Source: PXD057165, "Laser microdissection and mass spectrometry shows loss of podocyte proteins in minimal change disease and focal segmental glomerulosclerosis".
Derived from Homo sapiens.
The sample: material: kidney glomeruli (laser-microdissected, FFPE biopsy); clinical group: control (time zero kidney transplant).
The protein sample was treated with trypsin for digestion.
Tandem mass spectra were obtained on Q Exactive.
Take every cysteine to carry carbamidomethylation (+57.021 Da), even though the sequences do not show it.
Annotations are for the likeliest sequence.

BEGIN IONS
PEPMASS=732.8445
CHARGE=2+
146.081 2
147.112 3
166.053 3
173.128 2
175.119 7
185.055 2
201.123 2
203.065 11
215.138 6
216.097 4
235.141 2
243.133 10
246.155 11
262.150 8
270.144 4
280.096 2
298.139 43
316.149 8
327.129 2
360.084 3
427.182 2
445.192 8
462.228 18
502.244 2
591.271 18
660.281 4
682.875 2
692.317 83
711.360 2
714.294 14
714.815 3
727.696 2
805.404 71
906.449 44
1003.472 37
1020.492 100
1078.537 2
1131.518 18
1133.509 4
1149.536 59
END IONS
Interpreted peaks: internal SL-CO 173.128; y1 175.119; b2-H2O 185.055; internal SL 201.123; b2 203.065; internal TL 215.138; internal NT 216.097; internal LE 243.133; y2 246.155; b3-H2O 298.139; b3 316.149; b4-H2O 427.182; b4 445.192; y4 462.228; y5 591.271; b6 660.281; y6 692.317; y7 805.404; y8 906.449; y9 1020.492; y10-H2O 1131.518; y10 1149.536
What it could be:
  DSLENTLTESEAR [99%]
Chemical formula: C58H97N17O27
Calculated mass: 1463.6740 Da
Explained intensity: 85%
Cleavages seen: 10 of 12
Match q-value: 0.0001
Neutral mass: 1463.674 Da